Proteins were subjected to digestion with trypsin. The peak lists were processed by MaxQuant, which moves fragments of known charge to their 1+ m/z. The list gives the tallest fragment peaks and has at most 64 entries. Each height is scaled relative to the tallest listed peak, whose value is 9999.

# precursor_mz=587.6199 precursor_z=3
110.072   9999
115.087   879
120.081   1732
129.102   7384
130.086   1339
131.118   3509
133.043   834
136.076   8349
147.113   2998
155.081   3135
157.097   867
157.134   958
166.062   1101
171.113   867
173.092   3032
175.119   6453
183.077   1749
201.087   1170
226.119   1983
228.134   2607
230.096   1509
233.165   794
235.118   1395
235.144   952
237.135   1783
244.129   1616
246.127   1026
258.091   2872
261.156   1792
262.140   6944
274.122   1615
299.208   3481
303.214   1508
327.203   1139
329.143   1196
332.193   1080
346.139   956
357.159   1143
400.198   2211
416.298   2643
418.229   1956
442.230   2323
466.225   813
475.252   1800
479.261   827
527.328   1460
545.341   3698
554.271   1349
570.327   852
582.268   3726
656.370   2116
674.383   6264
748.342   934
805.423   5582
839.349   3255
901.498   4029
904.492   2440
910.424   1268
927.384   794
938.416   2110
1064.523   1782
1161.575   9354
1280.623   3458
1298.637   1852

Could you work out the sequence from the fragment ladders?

From precursor m/z 587.6199 and charge 3+, the neutral mass comes to 1759.838 Da.

Here is the y series, read from the C-terminus and starting from water plus a proton (19.018):
y1 175.119: +156.101 = R
y2 303.214: +128.095 = K
y3 416.298: +113.084 = L/I
y4 545.341: +129.043 = E
y5 674.383: +129.042 = E
y6 805.423: +131.040 = M
y7 904.492: +99.069 = V
y8 1064.523: +160.031 = C(+57.02)
y9 1161.575: +97.052 = P
y10 1298.637: +137.062 = H
From the final y ion to the full peptide (MH+): 462.21 = a gap (residues unknown)

That gives <gap 462.21>HPC(+57.02)VMEELKR; these steps do not settle the rest. L = Leu or Ile.

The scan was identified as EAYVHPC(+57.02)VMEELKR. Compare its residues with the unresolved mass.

- EAYV: calculated 462.211, observed 462.21
Total: 1759.839 Da calculated, 1759.838 Da from the precursor.

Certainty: 99%
Peak annotations: immonium H 110.07; immonium C(cam) 133.04; immonium Y 136.08; a2 173.09; y1 175.12; b2-H2O 183.08; b2 201.09; internal PC(+57.02)-CO 230.10; internal HP 235.12; internal VH 237.14; internal PC(+57.02) 258.09; y2 303.21; b3-H2O 346.14; internal PC(+57.02)V 357.16; internal YVH 400.20; y3 416.30; y4-H2O 527.33; y4 545.34; b5-H2O 582.27; y5-H2O 656.37; y5 674.38; y6 805.42; b7-H2O 839.35; y7 904.49; b8-H2O 938.42; y8 1064.52; y9 1161.58; y10-H2O 1280.62; y10 1298.64